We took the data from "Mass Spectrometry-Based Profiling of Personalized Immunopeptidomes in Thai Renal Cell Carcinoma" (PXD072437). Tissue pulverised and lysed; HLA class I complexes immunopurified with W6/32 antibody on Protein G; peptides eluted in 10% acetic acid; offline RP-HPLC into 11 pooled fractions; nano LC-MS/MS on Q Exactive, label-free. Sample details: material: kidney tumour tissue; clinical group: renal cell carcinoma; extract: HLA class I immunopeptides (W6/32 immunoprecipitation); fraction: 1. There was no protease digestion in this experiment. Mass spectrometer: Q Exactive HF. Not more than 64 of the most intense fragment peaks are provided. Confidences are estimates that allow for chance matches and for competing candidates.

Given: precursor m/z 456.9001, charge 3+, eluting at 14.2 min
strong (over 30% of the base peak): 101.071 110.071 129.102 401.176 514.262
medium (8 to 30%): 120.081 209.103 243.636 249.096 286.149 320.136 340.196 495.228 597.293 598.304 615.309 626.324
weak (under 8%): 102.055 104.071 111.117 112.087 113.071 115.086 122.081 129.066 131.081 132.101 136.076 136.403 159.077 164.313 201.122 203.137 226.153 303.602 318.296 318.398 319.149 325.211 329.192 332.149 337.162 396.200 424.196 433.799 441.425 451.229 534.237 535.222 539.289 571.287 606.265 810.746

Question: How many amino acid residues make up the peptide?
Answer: 12 amino acid residues.

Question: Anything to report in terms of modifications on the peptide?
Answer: No modification to report.

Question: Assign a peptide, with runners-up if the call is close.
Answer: REDITQSAQHAL
Est. probability: 0.99

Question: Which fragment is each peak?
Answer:
| m/z | ion |
|---|---|
| 132.101 | y1 |
| 203.137 | y2 |
| 340.196 | y3 |
| 539.289 | y5 |
| 626.324 | y6 |
| 286.149 | b2 |
| 401.176 | b3 |
| 514.262 | b4 |
| 615.309 | b5 |
| 451.229 | b8++ |
| 597.293 | b5-H2O |
| 131.081 | int. SA-CO |
| 159.077 | int. SA |
| 209.103 | int. HA |
| 337.162 | int. AQH |
| 424.196 | int. SAQH |
| 101.071 | imm(Q) |
| 102.055 | imm(E) |
| 110.071 | imm(H) |
| 112.087 | imm(R-NH3) |